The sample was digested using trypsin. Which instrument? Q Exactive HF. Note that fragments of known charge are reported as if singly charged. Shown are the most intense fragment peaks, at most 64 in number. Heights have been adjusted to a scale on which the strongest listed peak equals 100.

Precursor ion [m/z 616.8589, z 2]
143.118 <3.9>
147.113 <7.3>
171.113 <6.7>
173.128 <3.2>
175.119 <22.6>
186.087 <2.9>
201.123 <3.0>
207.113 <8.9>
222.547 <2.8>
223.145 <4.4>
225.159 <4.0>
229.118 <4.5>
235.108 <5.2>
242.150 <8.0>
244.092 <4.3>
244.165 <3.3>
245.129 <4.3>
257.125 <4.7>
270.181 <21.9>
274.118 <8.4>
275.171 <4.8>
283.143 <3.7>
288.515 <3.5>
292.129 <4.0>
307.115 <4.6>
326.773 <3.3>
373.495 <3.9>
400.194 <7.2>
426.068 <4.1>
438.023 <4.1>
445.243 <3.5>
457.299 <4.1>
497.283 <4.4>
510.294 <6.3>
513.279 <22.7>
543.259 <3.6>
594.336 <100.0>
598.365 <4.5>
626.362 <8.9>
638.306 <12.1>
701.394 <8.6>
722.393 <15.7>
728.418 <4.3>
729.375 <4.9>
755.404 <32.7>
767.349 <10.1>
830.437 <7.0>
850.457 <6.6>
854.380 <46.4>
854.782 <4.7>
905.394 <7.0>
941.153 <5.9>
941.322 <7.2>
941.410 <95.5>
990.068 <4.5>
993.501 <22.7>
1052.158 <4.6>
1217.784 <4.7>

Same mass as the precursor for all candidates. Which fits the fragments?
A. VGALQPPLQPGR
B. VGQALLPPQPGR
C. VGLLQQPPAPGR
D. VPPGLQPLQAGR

The peptide is VGLLQQPPAPGR (C).

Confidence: high, 99%
Identified fragments:
175.119,y1
270.181,b3
497.283,y5
594.336,y6
722.393,y7
850.457,y8